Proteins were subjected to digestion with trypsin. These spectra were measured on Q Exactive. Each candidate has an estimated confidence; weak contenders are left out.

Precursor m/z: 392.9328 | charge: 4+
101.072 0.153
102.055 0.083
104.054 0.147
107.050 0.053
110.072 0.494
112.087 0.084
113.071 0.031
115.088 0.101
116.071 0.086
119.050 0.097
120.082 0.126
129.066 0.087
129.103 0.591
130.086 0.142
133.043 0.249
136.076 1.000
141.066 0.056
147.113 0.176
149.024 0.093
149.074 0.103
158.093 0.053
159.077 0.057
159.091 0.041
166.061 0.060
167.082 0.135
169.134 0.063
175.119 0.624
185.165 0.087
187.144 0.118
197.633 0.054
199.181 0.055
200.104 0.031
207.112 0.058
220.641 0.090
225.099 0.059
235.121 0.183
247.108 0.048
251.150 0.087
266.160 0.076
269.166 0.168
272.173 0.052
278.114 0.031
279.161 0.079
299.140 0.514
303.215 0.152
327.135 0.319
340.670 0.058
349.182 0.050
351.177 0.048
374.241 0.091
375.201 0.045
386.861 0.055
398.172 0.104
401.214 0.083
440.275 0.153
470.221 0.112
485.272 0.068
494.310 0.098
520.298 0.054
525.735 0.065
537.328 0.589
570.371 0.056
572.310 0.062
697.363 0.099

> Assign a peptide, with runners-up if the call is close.
YYASQQMC(cam)PHKR (confident, 99%)

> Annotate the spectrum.
* 136.076 = Imm-Y
* 175.119 = y1
* 537.328 = y4
* 299.140 = a2
* 110.072 = Imm-H
* 327.135 = b2
* 133.043 = Imm-C(cam)
* 235.121 = internal-PH
* 269.166 = y4++
* 440.275 = y3
* 101.072 = Imm-Q
* 303.215 = y2
* 104.054 = Imm-M
* 470.221 = y7-NH3++
* 398.172 = b3
* 697.363 = y5
* 220.641 = y3++
* 112.087 = Imm-R-NH3
* 266.160 = internal-HK
* 340.670 = y5-NH3++
* 159.077 = internal-AS
* 141.066 = internal-AS-H2O
* 520.298 = y4-NH3
* 158.093 = y1-NH3
* 349.182 = y5++

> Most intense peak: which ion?
Identity of m/z 136.076: Imm-Y - the immonium ion of tyrosine.